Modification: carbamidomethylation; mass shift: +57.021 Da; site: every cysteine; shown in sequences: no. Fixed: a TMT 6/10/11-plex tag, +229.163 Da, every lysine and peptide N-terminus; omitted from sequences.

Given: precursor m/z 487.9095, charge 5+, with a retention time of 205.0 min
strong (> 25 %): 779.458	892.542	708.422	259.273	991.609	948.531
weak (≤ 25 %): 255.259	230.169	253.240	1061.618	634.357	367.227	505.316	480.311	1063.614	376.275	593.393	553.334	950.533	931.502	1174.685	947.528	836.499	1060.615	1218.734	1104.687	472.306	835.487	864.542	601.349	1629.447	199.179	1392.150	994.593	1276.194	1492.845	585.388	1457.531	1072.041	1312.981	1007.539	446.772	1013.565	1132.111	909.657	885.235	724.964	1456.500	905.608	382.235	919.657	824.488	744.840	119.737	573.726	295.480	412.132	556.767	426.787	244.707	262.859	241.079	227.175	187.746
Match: HLLDALVLLINKEEK (99%)
Molecular formula: C104[13C]12H198N23[15N]3O29
Calculated monoisotopic mass: 2434.5132 Da
Mass error: -0.8 ppm
Share of listed intensity explained: 62%
Bonds covered: 13 of 14
From protein: Cofilin (MGAL_10B014486, A0A8B6CVU1)
Position in protein: 28-42
Species: Mytilus galloprovincialis
Precursor neutral mass: 2434.511 Da
Order taken from the database: N11-K12
Peak assignments: 779.46 is b5, 892.54 is b6, 708.42 is b4, 991.61 is b7, 230.17 is cleaved tag, 634.36 is y3, 367.23 is b1, 505.32 is y2, 480.31 is b2, 376.28 is y1, 593.39 is b3, 553.33 is y5^2, 1218.73 is y6, 1104.69 is b8, 472.31 is int NK, 864.54 is y11^2, 601.35 is int NKE, 199.18 is int LL-CO, 585.39 is int INK, 446.77 is b6^2, 227.18 is int LL

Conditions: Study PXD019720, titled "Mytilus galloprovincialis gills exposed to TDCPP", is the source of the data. The sample was obtained from Mytilus galloprovincialis. Sample conditions: run type: fraction series; material: gills; mixed conditions: control, solvent control (acetone) and TDCPP 10 µg/L at 7 and 28 days; extract: high pH reversed-phase peptide fraction; fraction: fraction 8. The peptides come from proteins digested with trypsin. MS/MS acquired on LTQ Orbitrap Elite.